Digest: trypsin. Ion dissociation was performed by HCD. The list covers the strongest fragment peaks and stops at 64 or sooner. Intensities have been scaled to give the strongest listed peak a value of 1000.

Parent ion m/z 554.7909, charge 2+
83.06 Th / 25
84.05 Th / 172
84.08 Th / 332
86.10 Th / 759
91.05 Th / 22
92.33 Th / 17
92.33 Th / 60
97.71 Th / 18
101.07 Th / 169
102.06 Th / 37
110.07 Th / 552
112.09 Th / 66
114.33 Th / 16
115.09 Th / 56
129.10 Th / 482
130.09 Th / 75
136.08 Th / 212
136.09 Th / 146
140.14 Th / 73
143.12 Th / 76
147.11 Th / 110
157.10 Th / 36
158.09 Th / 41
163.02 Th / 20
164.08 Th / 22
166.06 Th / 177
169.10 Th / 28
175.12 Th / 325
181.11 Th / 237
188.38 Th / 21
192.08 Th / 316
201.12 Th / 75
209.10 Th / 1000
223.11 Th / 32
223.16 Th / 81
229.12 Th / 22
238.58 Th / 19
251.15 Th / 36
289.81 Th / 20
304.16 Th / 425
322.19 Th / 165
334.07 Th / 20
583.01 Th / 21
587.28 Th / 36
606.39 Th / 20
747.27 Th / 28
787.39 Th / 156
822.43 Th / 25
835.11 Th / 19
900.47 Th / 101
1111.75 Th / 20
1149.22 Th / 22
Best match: AHIVTPADER
Conf.: 99%
Modified residues: none
Formula: C47H77N15O16
Theoretical neutral mass: 1107.5673 Da
Mass error: -0.0 ppm
Matched intensity: 61%
Neutral mass: 1107.567 Da
Order taken from the database: A1-H2, V4-T5, P6-D8
Fragment ions:
175.12  y1
304.16  y2
587.28  y5
787.39  y7
900.47  y8
209.10  b2
322.19  b3
158.09  y1-NH3
181.11  a2
169.10  int. PA
201.12  int. VT
223.16  int. HI-CO
251.15  int. HI
84.05  Imm-E-H2O
86.10  Imm-L/I
102.06  Imm-E
110.07  Imm-H
112.09  Imm-R-NH3